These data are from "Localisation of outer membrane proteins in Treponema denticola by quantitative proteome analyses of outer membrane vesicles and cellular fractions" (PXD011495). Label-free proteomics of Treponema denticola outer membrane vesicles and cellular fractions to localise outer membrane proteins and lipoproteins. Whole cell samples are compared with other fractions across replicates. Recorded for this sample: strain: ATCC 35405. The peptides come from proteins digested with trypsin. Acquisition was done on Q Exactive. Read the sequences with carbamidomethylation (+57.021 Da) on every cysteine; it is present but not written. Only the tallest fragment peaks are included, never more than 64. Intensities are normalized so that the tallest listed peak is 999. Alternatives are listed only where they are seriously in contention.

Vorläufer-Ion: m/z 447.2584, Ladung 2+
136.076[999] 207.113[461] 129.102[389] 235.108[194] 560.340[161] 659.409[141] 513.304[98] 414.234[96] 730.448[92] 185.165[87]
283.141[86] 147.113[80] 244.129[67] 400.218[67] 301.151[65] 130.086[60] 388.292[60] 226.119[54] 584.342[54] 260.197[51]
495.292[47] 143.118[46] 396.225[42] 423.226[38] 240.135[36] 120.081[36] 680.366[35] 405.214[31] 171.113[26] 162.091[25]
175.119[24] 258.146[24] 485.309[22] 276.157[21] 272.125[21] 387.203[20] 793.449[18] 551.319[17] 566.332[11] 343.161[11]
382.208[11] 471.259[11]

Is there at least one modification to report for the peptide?
No, none to report.

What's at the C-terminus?
Lysine (K)

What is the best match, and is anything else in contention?
YAVGDKIK (firm)

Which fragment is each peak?
129.102 y1-H2O, 130.086 y1-NH3, 136.076 Imm-Y, 143.118 int. AV-CO, 147.113 y1, 171.113 int. AV, 207.113 a2, 235.108 b2, 244.129 int. DK, 260.197 y2, 272.125 int. VGD, 301.151 int. GDK, 343.161 int. AVGD, 388.292 y3, 400.218 int. VGDK, 414.234 int. GDKI, 485.309 y4-H2O, 560.340 y5, 659.409 y6, 730.448 y7

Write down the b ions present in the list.
b2.

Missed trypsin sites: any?
1, located after K6.